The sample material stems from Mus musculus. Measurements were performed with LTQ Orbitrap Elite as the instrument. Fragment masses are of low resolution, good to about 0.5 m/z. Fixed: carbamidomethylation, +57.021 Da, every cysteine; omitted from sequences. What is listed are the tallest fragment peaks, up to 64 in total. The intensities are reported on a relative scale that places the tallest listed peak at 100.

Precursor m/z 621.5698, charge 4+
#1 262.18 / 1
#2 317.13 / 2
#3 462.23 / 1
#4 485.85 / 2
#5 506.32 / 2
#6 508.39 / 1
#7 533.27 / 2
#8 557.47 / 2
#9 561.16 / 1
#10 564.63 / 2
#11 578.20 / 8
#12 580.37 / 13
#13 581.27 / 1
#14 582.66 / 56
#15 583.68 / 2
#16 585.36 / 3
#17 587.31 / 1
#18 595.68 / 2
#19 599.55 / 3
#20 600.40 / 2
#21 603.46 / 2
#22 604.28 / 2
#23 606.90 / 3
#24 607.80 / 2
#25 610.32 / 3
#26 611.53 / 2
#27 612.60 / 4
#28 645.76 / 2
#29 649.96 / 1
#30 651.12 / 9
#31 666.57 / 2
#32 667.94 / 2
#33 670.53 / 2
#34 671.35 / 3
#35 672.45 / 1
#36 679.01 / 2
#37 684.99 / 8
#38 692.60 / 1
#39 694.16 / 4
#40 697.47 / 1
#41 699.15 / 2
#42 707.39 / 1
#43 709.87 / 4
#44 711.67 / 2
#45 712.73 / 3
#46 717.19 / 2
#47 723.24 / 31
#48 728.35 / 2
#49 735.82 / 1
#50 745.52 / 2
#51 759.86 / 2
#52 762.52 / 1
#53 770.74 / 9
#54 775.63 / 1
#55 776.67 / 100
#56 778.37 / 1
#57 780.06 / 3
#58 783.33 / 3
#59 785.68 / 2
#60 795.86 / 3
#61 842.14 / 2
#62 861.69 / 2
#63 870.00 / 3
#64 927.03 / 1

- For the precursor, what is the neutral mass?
  2482.250 Da, i.e. (m/z − 1.00728) × 4.

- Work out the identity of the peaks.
  y17++ 870.00, y17+++ 580.37, y19+++ +VL 651.12, y21+++ +DT 723.24, y22+++ +C 776.67, b12-H2O++ 606.90, b23+++ or y22-H2O+++ 770.74

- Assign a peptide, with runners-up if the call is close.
  GVCDTVLGLLDSHLIKGAGDAESR, 99%